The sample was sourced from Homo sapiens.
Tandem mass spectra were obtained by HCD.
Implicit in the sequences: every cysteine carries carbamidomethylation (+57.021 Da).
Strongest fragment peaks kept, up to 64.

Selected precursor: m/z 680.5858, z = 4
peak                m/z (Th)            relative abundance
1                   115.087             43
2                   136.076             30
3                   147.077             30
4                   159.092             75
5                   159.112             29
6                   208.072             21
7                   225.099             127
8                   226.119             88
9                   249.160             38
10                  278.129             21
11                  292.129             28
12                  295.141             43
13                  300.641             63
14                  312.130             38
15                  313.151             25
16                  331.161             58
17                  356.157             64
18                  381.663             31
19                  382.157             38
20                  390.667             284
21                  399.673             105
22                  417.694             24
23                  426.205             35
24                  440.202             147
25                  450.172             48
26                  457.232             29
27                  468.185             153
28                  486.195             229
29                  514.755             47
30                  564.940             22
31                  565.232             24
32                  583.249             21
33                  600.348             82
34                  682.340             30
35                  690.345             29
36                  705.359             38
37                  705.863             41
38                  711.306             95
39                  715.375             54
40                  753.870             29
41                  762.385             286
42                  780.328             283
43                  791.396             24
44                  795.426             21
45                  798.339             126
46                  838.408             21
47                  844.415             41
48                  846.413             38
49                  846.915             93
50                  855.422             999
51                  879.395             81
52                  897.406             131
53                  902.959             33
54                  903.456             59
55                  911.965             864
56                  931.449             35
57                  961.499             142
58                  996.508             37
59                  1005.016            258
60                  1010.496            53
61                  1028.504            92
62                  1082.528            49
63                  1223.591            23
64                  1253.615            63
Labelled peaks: y1 +Q at 147.077, y3 +PS at 331.161, y5 +RL at 600.348, y6 +D at 715.375, y7 +E at 844.415, y8 +S at 931.449, y9 +P at 1028.504, y9(2+) at 514.755, y11 +PQ at 1253.615, y12(2+) +R at 705.359, y13(2+) +N at 762.385, y14(2+) +W at 855.422, y15(2+) +L at 911.965, y16(2+) +V at 961.499, y17(2+) +S at 1005.016, b2 +SH at 225.099, b3 +S at 312.130, b5 +SS at 486.195, b6 +P at 583.249, b6(2+) at 292.129, b7 +Q at 711.306, b7(2+) at 356.157, b8 +S at 798.339, b8(2+) at 399.673, b9 +V at 897.406, b10 +L at 1010.496, b15(2+) at 846.413, y3-H2O at 313.151, y13-NH3(2+) at 753.870, y14-NH3(2+) at 846.915, y15-H2O(2+) at 902.959, y15-NH3(2+) at 903.456, y17-NH3(2+) at 996.508, b5-H2O at 468.185, b6-H2O at 565.232, b8-H2O at 780.328, b8-H2O(2+) at 390.667, b9-H2O at 879.395, b9-H2O(2+) at 440.202, int PQ at 226.119, int WNR at 457.232, imm. W at 159.092, y12(2+) 13C at 705.863
Possible sequences:
#1 SHSSSPQSVLWNRPQPSEDRLPSQ, 99%
PTMs: none
Calculated monoisotopic mass: 2718.3110 Da
Error: +1.1 ppm
Cleavages seen: 18 of 23
Protein: Phosphatidylinositol-3,5-bisphosphate 3-phosphatase MTMR14 (MTMR14, Q8NCE2)
Organism: Homo sapiens
Measured neutral mass: 2718.314 Da
Order taken from the database: S1-H2, P14-Q15, R20-L21, P22-S23